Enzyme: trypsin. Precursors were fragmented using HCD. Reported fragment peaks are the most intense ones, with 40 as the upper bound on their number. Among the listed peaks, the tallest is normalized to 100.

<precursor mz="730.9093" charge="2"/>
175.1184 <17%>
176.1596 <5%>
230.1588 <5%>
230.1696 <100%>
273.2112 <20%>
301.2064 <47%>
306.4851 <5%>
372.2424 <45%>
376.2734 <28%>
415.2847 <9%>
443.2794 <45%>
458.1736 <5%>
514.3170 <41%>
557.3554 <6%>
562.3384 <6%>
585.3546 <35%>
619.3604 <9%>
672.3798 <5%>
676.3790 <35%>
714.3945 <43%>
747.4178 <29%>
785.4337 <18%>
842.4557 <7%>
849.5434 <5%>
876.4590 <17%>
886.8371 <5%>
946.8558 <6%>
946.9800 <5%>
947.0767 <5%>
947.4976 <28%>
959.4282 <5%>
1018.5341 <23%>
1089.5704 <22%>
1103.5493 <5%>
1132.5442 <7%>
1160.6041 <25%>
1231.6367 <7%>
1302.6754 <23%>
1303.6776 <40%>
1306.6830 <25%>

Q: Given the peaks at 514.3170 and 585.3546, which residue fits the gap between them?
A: The residue matching the gap of 71.0376 is alanine (A), residue mass 71.0371.

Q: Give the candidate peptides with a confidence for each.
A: [TMT6plex]-AAAAAEAGGGEK[TMT6plex] - high

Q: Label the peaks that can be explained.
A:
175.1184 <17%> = ?
176.1596 <5%> = ?
230.1588 <5%> = ?
230.1696 <100%> = intact tag
273.2112 <20%> = a1
301.2064 <47%> = b1
306.4851 <5%> = ?
372.2424 <45%> = b2
376.2734 <28%> = y1
415.2847 <9%> = a3
443.2794 <45%> = b3
458.1736 <5%> = ?
514.3170 <41%> = b4
557.3554 <6%> = a5
562.3384 <6%> = y3
585.3546 <35%> = b5
619.3604 <9%> = y4
672.3798 <5%> = ?
676.3790 <35%> = y5
714.3945 <43%> = b6
747.4178 <29%> = y6
785.4337 <18%> = b7
842.4557 <7%> = b8
849.5434 <5%> = ?
876.4590 <17%> = y7
886.8371 <5%> = ?
946.8558 <6%> = ?
946.9800 <5%> = ?
947.0767 <5%> = ?
947.4976 <28%> = y8
959.4282 <5%> = ?
1018.5341 <23%> = y9
1089.5704 <22%> = y10
1103.5493 <5%> = ?
1132.5442 <7%> = ?
1160.6041 <25%> = y11
1231.6367 <7%> = ?
1302.6754 <23%> = ?
1303.6776 <40%> = ?
1306.6830 <25%> = ?

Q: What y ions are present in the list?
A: y1, y3, y4, y5, y6, y7, y8, y9, y10 and y11.